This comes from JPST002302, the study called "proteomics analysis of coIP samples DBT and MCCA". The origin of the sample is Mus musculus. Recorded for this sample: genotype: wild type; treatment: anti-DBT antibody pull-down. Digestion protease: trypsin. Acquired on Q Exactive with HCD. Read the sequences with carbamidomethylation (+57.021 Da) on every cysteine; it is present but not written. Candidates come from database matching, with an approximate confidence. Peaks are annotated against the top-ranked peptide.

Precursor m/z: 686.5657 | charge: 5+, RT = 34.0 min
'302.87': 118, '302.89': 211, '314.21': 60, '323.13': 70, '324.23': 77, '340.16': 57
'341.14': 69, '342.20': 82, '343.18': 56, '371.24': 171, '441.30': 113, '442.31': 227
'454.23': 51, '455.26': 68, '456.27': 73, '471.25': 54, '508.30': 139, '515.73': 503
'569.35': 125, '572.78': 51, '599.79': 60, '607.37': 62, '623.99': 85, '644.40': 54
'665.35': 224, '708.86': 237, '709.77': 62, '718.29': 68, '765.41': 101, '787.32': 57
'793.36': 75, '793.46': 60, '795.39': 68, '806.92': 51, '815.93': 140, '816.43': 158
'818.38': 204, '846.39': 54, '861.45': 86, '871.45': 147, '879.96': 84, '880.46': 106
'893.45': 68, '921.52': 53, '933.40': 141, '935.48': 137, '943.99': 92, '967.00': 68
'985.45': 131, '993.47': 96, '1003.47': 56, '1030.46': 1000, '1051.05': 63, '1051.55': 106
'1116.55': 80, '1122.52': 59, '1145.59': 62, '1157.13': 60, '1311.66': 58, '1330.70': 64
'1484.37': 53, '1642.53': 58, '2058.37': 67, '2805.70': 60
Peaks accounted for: 314.21 -> int(SIL), 371.24 -> y3, 471.25 -> int(TIQQ), 508.30 -> y4, 607.37 -> y5, 665.35 -> y12²⁺, 708.86 -> y13²⁺, 765.41 -> y14²⁺, 793.46 -> y7, 806.92 -> y15-H2O²⁺, 815.93 -> y15²⁺, 816.43 -> y15²⁺ 13C, 871.45 -> y16-NH3²⁺, 879.96 -> y16²⁺, 880.46 -> y16²⁺ 13C, 921.52 -> y8, 935.48 -> y17-NH3²⁺, 943.99 -> y17²⁺, 985.45 -> b11-H2O, 1003.47 -> b11, 1051.05 -> y19²⁺, 1051.55 -> y19²⁺ 13C, 1116.55 -> b12, 1157.13 -> y21²⁺, 1311.66 -> b14-NH3
Leading candidate: VVSGSGTQEASILVTIQQTLSPSHSQSVVHPVR [fairly confident]
Modifications: none; Molecular formula: C147H246N44O50; Explained intensity: 36%; Cleavages seen: 14 of 32; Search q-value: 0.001; From protein: Basement membrane-specific heparan sulfate proteoglycan core protein (Hspg2, E9PZ16); Residues: 2503-2535; Measured neutral mass: 3427.792 Da; Residues the ladder does not order: V1-S11, L13-V14, T15-I16, P22-S25, S27-V28, P31-R33